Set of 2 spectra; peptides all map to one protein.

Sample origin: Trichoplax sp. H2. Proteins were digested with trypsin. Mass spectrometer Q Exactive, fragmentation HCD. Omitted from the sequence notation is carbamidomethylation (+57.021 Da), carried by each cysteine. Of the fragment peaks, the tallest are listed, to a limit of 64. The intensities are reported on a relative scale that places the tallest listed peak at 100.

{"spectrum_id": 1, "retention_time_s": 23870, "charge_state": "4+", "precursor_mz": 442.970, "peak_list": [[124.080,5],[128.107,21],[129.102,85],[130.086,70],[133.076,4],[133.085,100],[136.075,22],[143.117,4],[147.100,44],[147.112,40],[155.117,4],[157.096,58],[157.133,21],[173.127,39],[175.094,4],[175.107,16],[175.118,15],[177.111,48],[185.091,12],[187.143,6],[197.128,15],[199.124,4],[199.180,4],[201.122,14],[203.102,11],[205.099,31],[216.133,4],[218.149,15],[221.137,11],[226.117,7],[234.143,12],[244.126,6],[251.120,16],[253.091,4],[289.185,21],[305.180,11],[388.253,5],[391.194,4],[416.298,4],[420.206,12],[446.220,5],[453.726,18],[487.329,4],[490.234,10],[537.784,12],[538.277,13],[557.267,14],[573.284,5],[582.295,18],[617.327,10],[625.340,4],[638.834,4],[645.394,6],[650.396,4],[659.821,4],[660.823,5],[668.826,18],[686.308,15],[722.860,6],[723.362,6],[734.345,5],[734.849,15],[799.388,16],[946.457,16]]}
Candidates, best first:
* VTTMFDKFIEHDASK | high, 99%
Ions assigned:
129.102,y1-H2O
130.086,y1-NH3
147.112,y1
173.127,a2
201.122,b2
216.133,y2-H2O
234.143,y2
305.180,y3
391.194,y7-H2O++
420.206,y4
446.220,y11+++
537.784,y9++
557.267,y5
659.821,y11-H2O++
668.826,y11++
686.308,y6
734.345,y12++
799.388,y7
946.457,y8

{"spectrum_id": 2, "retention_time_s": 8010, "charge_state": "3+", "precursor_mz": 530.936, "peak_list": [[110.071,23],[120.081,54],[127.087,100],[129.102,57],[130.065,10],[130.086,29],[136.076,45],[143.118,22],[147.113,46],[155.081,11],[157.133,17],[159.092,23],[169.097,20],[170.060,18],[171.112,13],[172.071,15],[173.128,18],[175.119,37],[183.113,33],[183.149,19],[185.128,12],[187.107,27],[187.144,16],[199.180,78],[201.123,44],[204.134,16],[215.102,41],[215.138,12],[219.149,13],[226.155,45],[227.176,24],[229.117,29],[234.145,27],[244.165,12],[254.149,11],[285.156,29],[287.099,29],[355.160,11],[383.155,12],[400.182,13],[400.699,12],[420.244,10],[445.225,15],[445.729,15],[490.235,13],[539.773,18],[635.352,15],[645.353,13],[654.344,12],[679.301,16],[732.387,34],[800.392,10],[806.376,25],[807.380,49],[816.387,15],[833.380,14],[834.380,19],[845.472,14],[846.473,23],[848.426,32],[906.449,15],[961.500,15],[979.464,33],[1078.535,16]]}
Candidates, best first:
* LDNGLVMGHAYSVSK | high, 99%
Ions assigned:
110.071,imm H
129.102,y1-H2O
130.086,y1-NH3
136.076,imm Y
147.113,y1
201.123,a2
229.117,b2
234.145,y2
285.156,internal NGL
287.099,internal DNG
383.155,b4-NH3
400.182,b4
420.244,y4
490.235,y9++
539.773,y10++
654.344,y6
800.392,b8
848.426,y8
979.464,y9
1078.535,y10

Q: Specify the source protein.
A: Calpain-3 (TRIADDRAFT_63582, B3RJS5, Trichoplax adhaerens).

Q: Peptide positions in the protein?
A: LDNGLVMGHAYSVSK (232-246), VTTMFDKFIEHDASK (651-665).

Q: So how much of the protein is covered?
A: 4% coverage, from 30 of 692 residues.